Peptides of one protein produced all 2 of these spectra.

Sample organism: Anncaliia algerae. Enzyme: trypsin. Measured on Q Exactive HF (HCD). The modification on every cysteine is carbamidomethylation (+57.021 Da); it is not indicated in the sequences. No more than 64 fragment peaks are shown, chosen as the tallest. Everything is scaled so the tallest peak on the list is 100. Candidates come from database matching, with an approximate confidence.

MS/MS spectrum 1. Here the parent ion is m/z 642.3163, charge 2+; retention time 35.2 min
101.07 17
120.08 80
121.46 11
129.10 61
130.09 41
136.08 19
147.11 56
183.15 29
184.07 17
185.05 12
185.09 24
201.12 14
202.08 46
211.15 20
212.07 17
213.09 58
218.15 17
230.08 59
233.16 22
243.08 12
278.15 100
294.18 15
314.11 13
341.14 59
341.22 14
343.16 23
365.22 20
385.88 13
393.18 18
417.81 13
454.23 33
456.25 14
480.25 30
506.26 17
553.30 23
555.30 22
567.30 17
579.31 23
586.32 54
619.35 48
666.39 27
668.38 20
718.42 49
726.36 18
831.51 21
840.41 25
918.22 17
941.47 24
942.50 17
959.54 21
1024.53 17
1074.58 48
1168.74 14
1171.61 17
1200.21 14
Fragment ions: y1 +K = 147.11 | y2 +A = 218.15 | y3 +F = 365.22 | y4 +D = 480.25 | y5 +V = 579.31 | y7 +NF = 840.41 | y8 +T = 941.47 | b2 +ND = 230.08 | b3 +L = 343.16 | y1-H2O = 129.10 | y1-NH3 = 130.09 | y2-NH3 = 201.12 | b2-H2O = 212.07 | a2 = 202.08 | Imm-F = 120.08
ID: NDLTNFVDFAK
Reliability: 99%
Further peaks fit a co-eluting peptide: IPDQLVILDMK, charge 2, m/z 642.86; its peaks: y2 = 278.15 | y3 = 393.18 | b4 = 454.23 | y4 = 506.26 | y5 = 619.35 | y6 = 718.42 | y9 = 1074.58

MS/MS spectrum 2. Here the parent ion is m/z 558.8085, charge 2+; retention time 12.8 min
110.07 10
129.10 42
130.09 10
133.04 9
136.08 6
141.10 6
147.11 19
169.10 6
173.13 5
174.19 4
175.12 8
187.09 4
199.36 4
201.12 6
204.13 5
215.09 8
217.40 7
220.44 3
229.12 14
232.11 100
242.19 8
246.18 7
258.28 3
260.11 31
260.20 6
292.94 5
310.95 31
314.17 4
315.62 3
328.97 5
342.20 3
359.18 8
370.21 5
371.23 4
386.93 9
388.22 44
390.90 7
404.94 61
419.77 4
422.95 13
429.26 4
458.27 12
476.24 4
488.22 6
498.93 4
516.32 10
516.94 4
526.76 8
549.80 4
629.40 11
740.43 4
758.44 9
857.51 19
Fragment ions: y1 +K = 147.11 | y2 +G = 204.13 | y4 +PS = 388.22 | y5 +K = 516.32 | y6 +I = 629.40 | y7 +E = 758.44 | y8 +V = 857.51 | y8(2+) = 429.26 | b2 +CV = 260.11 | b3 +V = 359.18 | b4 +E = 488.22 | y1-H2O = 129.10 | y1-NH3 = 130.09 | y4-H2O = 370.21 | y7-H2O = 740.43 | a1 = 133.04 | a2 = 232.11 | prec-H2O(2+) = 549.80 | internal VE-CO = 201.12 | internal VE = 229.12 | internal IK = 242.19 | internal VEI = 342.20 | internal EIK = 371.23
ID: CVVEIKPSGK
Reliability: 99%

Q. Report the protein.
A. Trehalose-phosphatase (H312_02554, A0A059EZB2).

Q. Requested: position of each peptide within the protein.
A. NDLTNFVDFAK (231-241), CVVEIKPSGK (644-653).

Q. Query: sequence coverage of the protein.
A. 3% of the sequence (21 out of 724 residues).